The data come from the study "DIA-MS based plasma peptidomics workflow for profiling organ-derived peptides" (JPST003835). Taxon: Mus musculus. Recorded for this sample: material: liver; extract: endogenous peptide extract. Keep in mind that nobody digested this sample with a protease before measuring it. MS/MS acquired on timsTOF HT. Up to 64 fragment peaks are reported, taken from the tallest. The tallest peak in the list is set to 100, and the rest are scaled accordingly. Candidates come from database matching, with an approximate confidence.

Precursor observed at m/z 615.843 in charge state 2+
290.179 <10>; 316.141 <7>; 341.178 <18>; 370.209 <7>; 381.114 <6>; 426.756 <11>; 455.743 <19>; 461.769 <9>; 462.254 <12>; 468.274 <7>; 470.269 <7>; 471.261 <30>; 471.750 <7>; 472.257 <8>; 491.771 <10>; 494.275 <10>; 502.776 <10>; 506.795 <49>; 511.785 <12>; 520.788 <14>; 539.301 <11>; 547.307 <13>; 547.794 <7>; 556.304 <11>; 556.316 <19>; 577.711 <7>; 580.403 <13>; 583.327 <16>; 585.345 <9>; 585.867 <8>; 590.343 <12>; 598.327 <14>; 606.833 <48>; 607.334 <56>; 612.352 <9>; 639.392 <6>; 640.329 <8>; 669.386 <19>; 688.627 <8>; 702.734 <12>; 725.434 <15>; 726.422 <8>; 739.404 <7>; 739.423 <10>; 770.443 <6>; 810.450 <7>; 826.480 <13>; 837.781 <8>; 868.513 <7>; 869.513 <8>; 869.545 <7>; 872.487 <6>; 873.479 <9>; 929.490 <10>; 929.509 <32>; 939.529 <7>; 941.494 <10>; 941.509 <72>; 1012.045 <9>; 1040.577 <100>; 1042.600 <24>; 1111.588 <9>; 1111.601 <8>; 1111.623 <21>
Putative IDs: {"TSLGPRITDVAT": "near certain"}
Mods: none
Chemical formula: C52H91N15O19
Calculated monoisotopic mass: 1229.6616 Da
Cleavages seen: 9 of 11
Observed mass: 1229.671 Da
Order not fixed by the main ion series: T1-S2, P5-R6
Fragment ions: b10 (1040.577), b9 (941.509), parent-17^2 (607.334), parent-18^2 (606.833), y9 (929.509), b9^2 (471.261), y10 (1042.600), b4-18 (341.178), b7 (725.434), b10^2 (520.788), b8 (826.480), b11-18^2 (547.307), b9-18^2 (462.254), b10-18^2 (511.785), b11^2 (556.304), b6 (612.352), b11 (1111.601), b11-17^2 (547.794), y8 (872.487)